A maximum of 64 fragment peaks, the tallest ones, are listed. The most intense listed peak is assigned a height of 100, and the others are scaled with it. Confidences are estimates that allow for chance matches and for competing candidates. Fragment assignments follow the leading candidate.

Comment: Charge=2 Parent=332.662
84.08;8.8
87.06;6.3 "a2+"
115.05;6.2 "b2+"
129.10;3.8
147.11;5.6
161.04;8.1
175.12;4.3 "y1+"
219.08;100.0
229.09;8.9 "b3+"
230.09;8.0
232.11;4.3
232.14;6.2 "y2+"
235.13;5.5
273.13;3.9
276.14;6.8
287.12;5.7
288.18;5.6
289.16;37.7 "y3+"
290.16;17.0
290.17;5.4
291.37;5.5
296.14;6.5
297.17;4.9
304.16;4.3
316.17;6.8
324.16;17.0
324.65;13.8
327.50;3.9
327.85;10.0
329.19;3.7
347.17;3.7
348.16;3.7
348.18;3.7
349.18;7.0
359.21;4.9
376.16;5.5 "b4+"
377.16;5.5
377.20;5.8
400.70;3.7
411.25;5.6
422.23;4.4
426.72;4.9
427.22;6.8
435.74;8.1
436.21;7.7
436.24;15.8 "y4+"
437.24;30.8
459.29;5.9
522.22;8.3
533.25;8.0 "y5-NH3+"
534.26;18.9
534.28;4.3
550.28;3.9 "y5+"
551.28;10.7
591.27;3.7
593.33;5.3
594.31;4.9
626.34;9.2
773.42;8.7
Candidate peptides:
1) GGNFGGR (0.95)
Elemental formula: C27H41N11O9
Calculated monoisotopic mass: 663.3089 Da
Share of listed intensity explained: 19%
Backbone bonds with an ion: 5 of 6
Neutral mass: 663.309 Da
Residues the ladder does not order: none

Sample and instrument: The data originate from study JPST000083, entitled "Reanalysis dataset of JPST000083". The origin of the sample is Homo sapiens. Deep proteome profiling of a human induced pluripotent stem cell line by single-shot LC-MS/MS on a two-meter monolithic silica C18 capillary column without prefractionation. there are no experimental groups. iPSC protein digest analysed without prefractionation on a two-meter monolithic silica C18 capillary column coupled to a TripleTOF 5600; data searched with ProteinPilot, X!Tandem and Comet against UniProt/Swiss-Prot human. Digested with trypsin. For these measurements the instrument was TripleTOF 5600.